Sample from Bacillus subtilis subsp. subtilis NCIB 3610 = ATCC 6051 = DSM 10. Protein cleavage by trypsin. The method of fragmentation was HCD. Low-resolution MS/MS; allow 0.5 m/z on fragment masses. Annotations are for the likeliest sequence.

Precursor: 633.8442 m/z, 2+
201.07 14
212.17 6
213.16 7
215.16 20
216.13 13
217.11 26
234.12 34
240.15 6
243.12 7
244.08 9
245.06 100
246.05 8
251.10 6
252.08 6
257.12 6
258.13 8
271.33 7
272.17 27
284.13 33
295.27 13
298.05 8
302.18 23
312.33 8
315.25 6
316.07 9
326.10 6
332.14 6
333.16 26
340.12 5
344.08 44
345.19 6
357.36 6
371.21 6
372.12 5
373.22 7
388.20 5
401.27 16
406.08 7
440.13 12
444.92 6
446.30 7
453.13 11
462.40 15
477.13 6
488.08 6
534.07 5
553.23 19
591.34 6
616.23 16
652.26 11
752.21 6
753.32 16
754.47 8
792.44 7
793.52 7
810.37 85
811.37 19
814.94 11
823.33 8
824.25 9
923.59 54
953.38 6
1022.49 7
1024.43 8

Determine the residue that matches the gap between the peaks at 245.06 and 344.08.
A residue mass of 99.07, that of valine (V), matches the observed gap of 99.02.

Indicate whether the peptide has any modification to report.
Nope.

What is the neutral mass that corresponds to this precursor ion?
1265.674 Da, i.e. (m/z − 1.00728) × 2.

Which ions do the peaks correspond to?
217.11,a2
245.06,b2
316.07,a3
326.10,b3-H2O
344.08,b3
440.13,y3
462.40,y8++
553.23,y4
652.26,y5
753.32,y6
754.47,y6 13C
792.44,y7-H2O
810.37,y7
811.37,y7 13C
923.59,y8
1022.49,y9

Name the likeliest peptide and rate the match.
DEVIGTVLQHR, probability 99%

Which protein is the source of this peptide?
Replicative helicase loader DnaI (dnaI, P06567), residues 242 to 252.